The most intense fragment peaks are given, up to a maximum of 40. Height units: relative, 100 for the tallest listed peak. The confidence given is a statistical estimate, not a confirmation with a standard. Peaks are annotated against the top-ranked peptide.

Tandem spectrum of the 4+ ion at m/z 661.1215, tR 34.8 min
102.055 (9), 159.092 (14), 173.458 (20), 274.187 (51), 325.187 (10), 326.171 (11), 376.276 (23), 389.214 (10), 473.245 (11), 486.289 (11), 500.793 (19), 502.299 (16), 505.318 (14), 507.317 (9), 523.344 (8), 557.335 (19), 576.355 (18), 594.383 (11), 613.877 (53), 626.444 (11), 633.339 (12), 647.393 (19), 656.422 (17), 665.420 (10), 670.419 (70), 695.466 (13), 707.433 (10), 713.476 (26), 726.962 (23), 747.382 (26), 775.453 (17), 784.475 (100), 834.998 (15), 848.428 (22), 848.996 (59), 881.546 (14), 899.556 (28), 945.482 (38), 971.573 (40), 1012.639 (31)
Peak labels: imm. E at 102.055 | y(2)+ at 274.187 | internal-PDL at 326.171 | y(3)+ at 389.214 | y(8)++ at 473.245 | b(7)++ at 500.793 | y(4)+ at 502.299 | b(8)++ at 557.335 | b(9)++ at 613.877 | y(5)+ at 633.339 | internal-PDLLLL at 665.420 | b(10)++ at 670.419 | b(11)++ at 726.962 | y(6)+ at 747.382 | b(12)++ at 784.475 | y(7)+ at 848.428 | b(13)++ at 848.996 | y(8)+ at 945.482
Leading candidate: (tmt)-ALFARPDLLLLDEPTNMLDVR (confidence 0.99)
PTMs: a TMT 6/10/11-plex tag on the N-terminus
Molecular formula: C116[13C]4H198N29[15N]O34S
Calculated mass: 2640.4512 Da
Mass error: +2.2 ppm
Cleavages seen: 13 of 20
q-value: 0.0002
Source protein: ATP-binding cassette sub-family F member 3 (ABCF3, Q9NUQ8)
Position in protein: 341-361
Protein's organism: Homo sapiens
Measured neutral mass: 2640.457 Da
Order taken from the database: A1-D7, V20-R21

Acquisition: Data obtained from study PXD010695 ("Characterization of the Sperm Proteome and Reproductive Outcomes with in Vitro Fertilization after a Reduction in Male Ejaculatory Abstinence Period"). Organism(s): Homo sapiens. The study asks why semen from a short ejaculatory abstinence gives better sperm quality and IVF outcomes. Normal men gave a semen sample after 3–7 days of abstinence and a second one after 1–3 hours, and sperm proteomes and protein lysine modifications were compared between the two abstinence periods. Sample details: material: sperm from semen; clinical group: normal. Digestion was done with trypsin. Acquired on Orbitrap Fusion with HCD.